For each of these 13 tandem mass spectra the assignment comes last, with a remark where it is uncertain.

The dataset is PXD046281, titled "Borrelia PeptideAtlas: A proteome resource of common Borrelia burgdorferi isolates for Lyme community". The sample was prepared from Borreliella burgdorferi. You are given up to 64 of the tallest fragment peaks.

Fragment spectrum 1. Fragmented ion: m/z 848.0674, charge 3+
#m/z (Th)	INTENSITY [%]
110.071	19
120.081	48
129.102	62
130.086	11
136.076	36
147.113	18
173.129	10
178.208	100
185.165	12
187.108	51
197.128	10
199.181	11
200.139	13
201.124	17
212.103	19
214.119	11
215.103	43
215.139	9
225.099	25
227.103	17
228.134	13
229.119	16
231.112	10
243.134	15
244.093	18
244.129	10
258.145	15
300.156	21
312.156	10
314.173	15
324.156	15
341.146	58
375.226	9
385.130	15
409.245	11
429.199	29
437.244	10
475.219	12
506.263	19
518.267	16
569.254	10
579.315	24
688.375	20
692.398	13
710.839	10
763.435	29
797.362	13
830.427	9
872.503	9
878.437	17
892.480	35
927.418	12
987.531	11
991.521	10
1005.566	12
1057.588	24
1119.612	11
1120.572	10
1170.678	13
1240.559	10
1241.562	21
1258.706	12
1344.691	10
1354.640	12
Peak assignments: 147.113 (y1 +K); 375.226 (y3 +VE); 579.315 (y5 +GF); 692.398 (y6 +L); 763.435 (y7 +A); 892.480 (y8 +E); 1005.566 (y9 +L); 1119.612 (y10 +N); 215.103 (b2 +DV); 314.173 (b3 +V); 429.199 (b4 +D); 129.102 (y1-H2O); 130.086 (y1-NH3); 258.145 (y2-H2O); 187.108 (a2); 300.156 (internal DIA); 120.081 (imm F)
Potential peptides:
#1 DVVDIAFDNM(+15.99)DGNNLEALGFVEK isolated at M+1, probability 90%
Chemical formula: C110H169N27O40S | Order not fixed by the main ion series: D1-V2, I5-N13, G19-F20, V21-E22

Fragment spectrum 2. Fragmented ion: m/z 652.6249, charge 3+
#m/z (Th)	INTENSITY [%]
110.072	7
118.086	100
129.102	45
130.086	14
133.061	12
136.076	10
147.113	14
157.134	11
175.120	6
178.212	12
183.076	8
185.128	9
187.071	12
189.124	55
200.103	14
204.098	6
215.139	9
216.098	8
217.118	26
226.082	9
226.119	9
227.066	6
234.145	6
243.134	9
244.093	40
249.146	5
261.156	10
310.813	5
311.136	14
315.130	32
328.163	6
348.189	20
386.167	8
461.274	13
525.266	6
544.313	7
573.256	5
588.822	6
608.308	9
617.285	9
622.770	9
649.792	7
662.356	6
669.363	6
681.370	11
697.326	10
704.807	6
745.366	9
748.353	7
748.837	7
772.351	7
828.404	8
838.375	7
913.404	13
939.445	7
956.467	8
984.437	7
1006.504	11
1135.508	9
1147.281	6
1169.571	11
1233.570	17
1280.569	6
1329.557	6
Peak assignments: -
Potential peptides: none found

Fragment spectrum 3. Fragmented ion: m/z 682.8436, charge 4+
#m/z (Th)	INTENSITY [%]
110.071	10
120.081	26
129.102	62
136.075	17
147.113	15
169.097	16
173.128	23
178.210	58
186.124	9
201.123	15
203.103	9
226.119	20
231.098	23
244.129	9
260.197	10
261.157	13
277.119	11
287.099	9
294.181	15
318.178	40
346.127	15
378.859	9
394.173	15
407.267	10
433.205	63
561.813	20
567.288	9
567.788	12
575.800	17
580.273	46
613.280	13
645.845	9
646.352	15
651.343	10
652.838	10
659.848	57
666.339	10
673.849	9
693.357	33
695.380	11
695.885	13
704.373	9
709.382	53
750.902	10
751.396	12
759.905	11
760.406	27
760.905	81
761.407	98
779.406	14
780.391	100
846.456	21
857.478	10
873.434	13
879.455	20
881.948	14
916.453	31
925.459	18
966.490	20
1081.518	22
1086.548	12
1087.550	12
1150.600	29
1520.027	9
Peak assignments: 147.113 (y1 +K); 261.157 (y2 +N); 318.178 (y3 +G); 433.205 (y4 +N(+0.98)); 580.273 (y5 +F); 693.357 (y6 +L); 780.391 (y7 +S); 879.455 (y8 +V); 966.490 (y9 +S); 1081.518 (y10 +D); 666.339 (b6); 1150.600 (b10); 575.800 (b10++); 659.848 (b12++ +PA); 709.382 (b13++ +V); 759.905 (b14++ +T); 881.948 (b16++ +ED); 925.459 (b17++ +S); 129.102 (y1-H2O); 244.129 (y2-NH3); 567.288 (b10-NH3++); 750.902 (b14-H2O++); 751.396 (b14-NH3++); 873.434 (b16-NH3++); 916.453 (b17-H2O++); 169.097 (internal PA); 173.128 (internal VT-CO); 201.123 (internal VT); 203.103 (internal TE-CO); 231.098 (internal TE); 287.099 (internal N(+0.98)GN); 346.127 (internal TED); 613.280 (internal PAVTED); 110.071 (imm H); 120.081 (imm F); 567.788 (b10-NH3++ M+1)
Potential peptides:
#1 KSHQNAKQDLPAVTEDSVSLFN(+0.98)GNK, probability 99%
Chemical formula: C116H186N34O42 | Error: -0.4 ppm | Order not fixed by the main ion series: K1-A6, K7-L10, P11-A12

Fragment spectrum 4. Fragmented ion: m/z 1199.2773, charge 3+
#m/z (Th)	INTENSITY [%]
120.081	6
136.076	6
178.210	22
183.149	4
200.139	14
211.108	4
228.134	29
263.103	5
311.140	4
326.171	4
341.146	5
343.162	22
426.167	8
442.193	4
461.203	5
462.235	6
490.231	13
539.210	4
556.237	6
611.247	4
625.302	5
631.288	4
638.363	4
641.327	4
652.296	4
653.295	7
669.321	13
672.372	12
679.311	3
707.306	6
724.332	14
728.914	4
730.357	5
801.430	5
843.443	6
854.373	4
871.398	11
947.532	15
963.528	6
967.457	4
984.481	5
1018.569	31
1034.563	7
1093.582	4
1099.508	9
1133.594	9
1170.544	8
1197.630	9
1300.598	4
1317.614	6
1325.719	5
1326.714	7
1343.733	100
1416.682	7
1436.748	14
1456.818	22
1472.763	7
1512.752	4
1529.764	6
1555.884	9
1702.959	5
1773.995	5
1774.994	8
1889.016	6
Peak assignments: -
Potential peptides: no reliable match

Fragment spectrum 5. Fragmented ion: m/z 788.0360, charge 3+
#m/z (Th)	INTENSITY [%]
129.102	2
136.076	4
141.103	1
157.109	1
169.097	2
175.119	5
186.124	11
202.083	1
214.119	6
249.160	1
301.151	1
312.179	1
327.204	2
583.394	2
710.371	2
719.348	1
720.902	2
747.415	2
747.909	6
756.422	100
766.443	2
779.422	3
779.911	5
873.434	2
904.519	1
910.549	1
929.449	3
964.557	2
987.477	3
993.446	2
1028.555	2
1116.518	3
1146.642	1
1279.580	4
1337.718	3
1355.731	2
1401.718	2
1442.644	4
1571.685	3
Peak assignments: 175.119 (y1 +R); 312.179 (y2 +H); 710.371 (y6); 873.434 (y7 +Y); 987.477 (y8 +N); 1116.518 (y9 +E); 1279.580 (y10 +Y); 1442.644 (y11 +Y); 1571.685 (y12 +E); 214.119 (b2 +NV); 327.204 (b3 +I); 157.109 (y1-H2O); 186.124 (a2); 301.151 (internal SNV); 136.076 (imm Y)
Potential peptides:
#1 NVIYSNVEYYENYNANVHR isolated at M+1, probability 90%
Chemical formula: C105H149N29O34 | Order not fixed by the main ion series: N1-V2, Y4-V7, N14-V17

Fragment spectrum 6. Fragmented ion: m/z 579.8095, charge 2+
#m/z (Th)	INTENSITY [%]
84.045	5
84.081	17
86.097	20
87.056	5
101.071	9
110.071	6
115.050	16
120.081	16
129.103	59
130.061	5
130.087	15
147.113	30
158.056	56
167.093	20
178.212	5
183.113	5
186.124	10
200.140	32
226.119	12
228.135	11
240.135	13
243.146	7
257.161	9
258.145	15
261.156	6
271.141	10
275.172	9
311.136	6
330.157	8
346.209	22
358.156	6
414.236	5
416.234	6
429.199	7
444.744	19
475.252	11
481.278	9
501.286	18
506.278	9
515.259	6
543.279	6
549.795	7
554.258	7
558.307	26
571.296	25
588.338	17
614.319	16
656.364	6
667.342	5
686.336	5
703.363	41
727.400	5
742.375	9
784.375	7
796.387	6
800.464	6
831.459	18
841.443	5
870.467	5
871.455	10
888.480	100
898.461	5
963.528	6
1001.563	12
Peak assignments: 147.113 (y1 +K); 275.172 (y2 +Q); 346.209 (y3 +A); 475.252 (y4 +E); 588.338 (y5 +L); 703.363 (y6 +D); 831.459 (y7 +K); 416.234 (y7++); 888.480 (y8 +G); 444.744 (y8++); 1001.563 (y9 +I); 501.286 (y9++); 129.103 (y1-H2O); 130.087 (y1-NH3); 257.161 (y2-H2O); 258.145 (y2-NH3); 686.336 (y6-NH3); 870.467 (y8-H2O); 871.455 (y8-NH3); 571.296 (parent-NH3++); 186.124 (internal GK); 358.156 (internal DLE); 414.236 (internal IGKD); 429.199 (internal DLEA); 84.045 (imm E-H2O); 84.081 (imm K-NH3); 86.097 (imm L/I); 101.071 (imm Q)
Potential peptides:
#1 (+42.01)-N(+0.98)IGKDLEAQK, probability 65%
#2 (+42.01)-NIGKDLEAQK isolated at M+1, probability 25%

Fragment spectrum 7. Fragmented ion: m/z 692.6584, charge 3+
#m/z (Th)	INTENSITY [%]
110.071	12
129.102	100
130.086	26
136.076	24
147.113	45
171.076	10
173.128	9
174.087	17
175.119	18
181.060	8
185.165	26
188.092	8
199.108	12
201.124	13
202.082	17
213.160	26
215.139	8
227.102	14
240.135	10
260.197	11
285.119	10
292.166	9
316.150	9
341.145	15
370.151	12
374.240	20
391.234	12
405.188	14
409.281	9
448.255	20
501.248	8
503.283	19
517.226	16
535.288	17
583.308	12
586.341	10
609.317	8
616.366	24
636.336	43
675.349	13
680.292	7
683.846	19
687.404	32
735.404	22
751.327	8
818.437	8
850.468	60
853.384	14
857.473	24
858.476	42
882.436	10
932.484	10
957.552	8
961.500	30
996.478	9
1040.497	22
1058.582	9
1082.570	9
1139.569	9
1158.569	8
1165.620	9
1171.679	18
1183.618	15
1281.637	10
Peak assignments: 147.113 (y1 +K); 391.234 (y3 +PF); 448.255 (y4 +G); 535.288 (y5 +S); 636.336 (y6 +T); 735.404 (y7 +V); 882.436 (y8 +M(+15.99)); 996.478 (y9 +N); 292.166 (b2 +YK); 853.384 (b7); 129.102 (y1-H2O); 130.086 (y1-NH3); 818.437 (y8-CH4SO); 932.484 (y9-CH4SO); 1158.569 (y11-CH4SO); 341.145 (internal PEN); 136.076 (imm Y)
Potential peptides:
#1 YKGNW(+15.99)TSPENM(+15.99)VTSGPFK isolated at M+1, probability 90%
Chemical formula: C92H135N23O30S | Order not fixed by the main ion series: Y1-K2, G3-S7, P8-E9, P16-F17

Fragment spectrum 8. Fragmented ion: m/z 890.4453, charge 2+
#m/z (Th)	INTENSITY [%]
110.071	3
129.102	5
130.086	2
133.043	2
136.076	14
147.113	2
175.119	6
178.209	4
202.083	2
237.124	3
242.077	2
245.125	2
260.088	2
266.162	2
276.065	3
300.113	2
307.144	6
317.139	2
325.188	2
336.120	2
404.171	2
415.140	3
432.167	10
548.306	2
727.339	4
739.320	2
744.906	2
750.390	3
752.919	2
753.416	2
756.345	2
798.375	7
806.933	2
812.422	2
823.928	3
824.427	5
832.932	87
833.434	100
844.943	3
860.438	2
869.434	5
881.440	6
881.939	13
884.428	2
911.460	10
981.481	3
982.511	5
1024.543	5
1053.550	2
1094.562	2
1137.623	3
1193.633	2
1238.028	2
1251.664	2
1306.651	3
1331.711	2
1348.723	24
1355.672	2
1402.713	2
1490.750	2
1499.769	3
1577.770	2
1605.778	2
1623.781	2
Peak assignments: 175.119 (y1 +R); 727.339 (y7); 798.375 (y8 +A); 911.460 (y9 +I); 1024.543 (y10 +I); 1137.623 (y11 +L); 1251.664 (y12 +N); 1348.723 (y13 +P); 752.919 (y14++ +R); 832.932 (y15++ +C(+57.02)); 276.065 (b2 +DC(+57.02)); 432.167 (b3 +R); 756.345 (b6 +PNL); 869.434 (b7 +I); 982.511 (b8 +I); 1053.550 (b9 +A); 1355.672 (b13); 1605.778 (b15 +YS); 245.125 (y2-NH3); 823.928 (y15-H2O++); 824.427 (y15-NH3++); 415.140 (b3-NH3); 739.320 (b6-NH3); 404.171 (a3); 1577.770 (a15); 881.440 (parent-H2O++); 881.939 (parent-NH3++); 317.139 (internal C(+57.02)R); 325.188 (internal PNL); 133.043 (imm C(cam)); 136.076 (imm Y); 753.416 (y14++ M+1); 833.434 (y15++ M+1)
Potential peptides:
#1 DC(+57.02)RPNLIIAGASSYSR, probability 99%
Chemical formula: C74H122N24O25S | Error: +1.5 ppm | Order not fixed by the main ion series: G10-S13, Y14-S15

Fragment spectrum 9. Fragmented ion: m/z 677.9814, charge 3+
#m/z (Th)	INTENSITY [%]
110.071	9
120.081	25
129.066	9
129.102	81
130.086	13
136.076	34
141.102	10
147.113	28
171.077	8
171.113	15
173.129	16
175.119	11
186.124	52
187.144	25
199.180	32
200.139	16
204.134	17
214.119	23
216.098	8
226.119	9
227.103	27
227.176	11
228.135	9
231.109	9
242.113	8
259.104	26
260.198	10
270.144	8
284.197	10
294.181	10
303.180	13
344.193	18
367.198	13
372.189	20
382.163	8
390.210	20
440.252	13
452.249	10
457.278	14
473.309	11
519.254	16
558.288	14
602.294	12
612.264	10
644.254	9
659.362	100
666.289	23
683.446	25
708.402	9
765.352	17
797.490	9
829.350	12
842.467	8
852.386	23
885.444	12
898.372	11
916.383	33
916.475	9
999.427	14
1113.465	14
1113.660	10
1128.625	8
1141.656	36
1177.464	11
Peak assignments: 175.119 (y1 +R); 303.180 (y3 +GA); 390.210 (y4 +S); 519.254 (y5 +E); 666.289 (y6 +M(+15.99)); 829.350 (y7 +Y); 916.383 (y8 +S); 1177.464 (y10 +NM(+15.99)); 259.104 (b3 +GSN); 372.189 (b4 +I); 602.294 (y6-CH4SO); 765.352 (y7-CH4SO); 852.386 (y8-CH4SO); 898.372 (y8-H2O); 999.427 (y9-CH4SO); 1113.465 (y10-CH4SO); 644.254 (y11-H2O++); 708.402 (b8-H2O); 231.109 (a3); 344.193 (a4); 216.098 (internal SGA); 284.197 (internal LLG); 136.076 (imm Y)
Potential peptides:
#1 GSNILLGAQNM(+15.99)SYM(+15.99)ESGAR isolated at M+1, probability 99%
Chemical formula: C82H135N25O31S2 | Order not fixed by the main ion series: G1-N3, L5-Q9, N10-M11, G17-A18

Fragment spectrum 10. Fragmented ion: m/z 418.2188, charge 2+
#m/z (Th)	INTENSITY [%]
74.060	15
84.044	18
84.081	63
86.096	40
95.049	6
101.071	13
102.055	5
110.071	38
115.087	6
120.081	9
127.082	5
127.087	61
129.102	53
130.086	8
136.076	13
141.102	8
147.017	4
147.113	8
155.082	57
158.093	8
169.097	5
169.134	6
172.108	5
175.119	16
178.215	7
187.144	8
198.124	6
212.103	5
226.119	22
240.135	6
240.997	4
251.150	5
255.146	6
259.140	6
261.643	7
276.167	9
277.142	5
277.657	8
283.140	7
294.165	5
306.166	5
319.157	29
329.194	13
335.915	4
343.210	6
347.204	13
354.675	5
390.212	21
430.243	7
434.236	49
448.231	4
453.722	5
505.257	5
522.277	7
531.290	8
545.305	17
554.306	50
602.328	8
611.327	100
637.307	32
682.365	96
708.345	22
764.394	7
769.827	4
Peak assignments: -
Potential peptides: not identified

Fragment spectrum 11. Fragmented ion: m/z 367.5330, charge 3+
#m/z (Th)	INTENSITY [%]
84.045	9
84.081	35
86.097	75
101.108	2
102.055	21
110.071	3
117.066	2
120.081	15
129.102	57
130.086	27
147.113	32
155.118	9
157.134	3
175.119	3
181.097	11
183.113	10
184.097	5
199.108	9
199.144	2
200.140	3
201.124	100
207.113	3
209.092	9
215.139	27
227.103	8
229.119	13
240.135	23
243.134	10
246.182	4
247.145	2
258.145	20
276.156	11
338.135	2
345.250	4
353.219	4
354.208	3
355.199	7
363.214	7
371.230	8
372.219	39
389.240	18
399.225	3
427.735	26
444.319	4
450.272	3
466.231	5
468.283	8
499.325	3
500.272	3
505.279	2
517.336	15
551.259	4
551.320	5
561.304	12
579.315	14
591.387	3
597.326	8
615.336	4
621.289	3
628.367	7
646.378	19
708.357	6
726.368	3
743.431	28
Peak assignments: 147.113 (y1 +K); 276.156 (y2 +E); 389.240 (y3 +L); 517.336 (y4 +K); 646.378 (y5 +E); 743.431 (y6 +P); 372.219 (y6++); 229.119 (b2 +N(+0.98)L); 129.102 (y1-H2O); 130.086 (y1-NH3); 258.145 (y2-H2O); 371.230 (y3-H2O); 499.325 (y4-H2O); 628.367 (y5-H2O); 363.214 (y6-H2O++); 427.735 (y7-H2O++); 201.124 (a2); 199.108 (internal EP-CO); 209.092 (internal EP-H2O); 215.139 (internal LE-CO); 227.103 (internal EP); 243.134 (internal LE); 355.199 (internal PEK); 468.283 (internal PEKL); 500.272 (internal EKLE); 597.326 (internal PEKLE); 84.045 (imm E-H2O); 84.081 (imm K-NH3); 86.097 (imm L/I); 101.108 (imm K); 102.055 (imm E)
Potential peptides:
#1 N(+0.98)LEPEKLEK, probability 99%
Chemical formula: C48H81N11O18 | Error: +1.0 ppm | Order not fixed by the main ion series: N1-L2

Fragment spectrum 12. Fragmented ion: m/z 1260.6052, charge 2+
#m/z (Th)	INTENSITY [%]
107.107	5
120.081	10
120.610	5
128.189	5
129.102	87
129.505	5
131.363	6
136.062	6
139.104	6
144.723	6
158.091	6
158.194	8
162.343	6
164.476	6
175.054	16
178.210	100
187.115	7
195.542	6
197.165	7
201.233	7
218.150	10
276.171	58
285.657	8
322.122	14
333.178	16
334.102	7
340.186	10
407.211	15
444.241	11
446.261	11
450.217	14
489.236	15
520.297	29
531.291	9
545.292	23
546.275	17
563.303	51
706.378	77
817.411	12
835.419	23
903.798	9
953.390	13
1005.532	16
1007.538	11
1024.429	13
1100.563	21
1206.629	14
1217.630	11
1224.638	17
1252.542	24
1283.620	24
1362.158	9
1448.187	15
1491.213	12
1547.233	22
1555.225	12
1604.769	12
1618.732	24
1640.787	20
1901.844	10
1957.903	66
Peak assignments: -
Potential peptides: none found

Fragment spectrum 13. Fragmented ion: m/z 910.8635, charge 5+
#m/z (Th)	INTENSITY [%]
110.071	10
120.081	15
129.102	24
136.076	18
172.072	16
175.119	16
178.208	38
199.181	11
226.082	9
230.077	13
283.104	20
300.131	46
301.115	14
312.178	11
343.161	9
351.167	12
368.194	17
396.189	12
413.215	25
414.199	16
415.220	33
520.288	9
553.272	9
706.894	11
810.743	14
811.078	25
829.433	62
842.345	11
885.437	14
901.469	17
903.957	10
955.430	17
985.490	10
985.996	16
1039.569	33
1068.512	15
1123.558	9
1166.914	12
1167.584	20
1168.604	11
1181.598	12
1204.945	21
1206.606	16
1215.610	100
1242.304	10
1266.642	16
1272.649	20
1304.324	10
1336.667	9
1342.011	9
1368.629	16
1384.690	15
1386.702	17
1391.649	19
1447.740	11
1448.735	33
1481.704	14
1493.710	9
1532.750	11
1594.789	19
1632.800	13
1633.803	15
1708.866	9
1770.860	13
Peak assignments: 175.119 (y1 +R); 312.178 (y2 +H); 829.433 (y6); 415.220 (y6++); 1039.569 (y8 +PL); 520.288 (y8++); 1168.604 (y9 +E); 1384.690 (y11 +SE); 1632.800 (y13 +TF); 885.437 (y14++ +H); 985.490 (y16++ +SL); 1123.558 (y18++ +YL); 1215.610 (y20++ +PS); 810.743 (y20+++); 1342.011 (y34+++); 172.072 (b2 +GN); 300.131 (b3 +Q); 413.215 (b4 +L); 1206.606 (y20-H2O++); 1633.803 (y27-H2O++); 283.104 (b3-NH3); 396.189 (b4-NH3); 230.077 (internal ND); 301.115 (internal NDA); 343.161 (internal IND); 414.199 (internal INDA); 110.071 (imm H); 120.081 (imm F); 136.076 (imm Y); 811.078 (y20+++ M+1); 985.996 (y16++ M+1)
Potential peptides:
#1 GNQLINDAIINVDHNFDLLPSYLSLHTFSEEPLPYKEHR isolated at M+1, probability 70%
#2 GNQLIN(+0.98)DAIINVDHNFDLLPSYLSLHTFSEEPLPYKEHR, probability 10%
#3 GNQLINDAIIN(+0.98)VDHNFDLLPSYLSLHTFSEEPLPYKEHR, probability 5%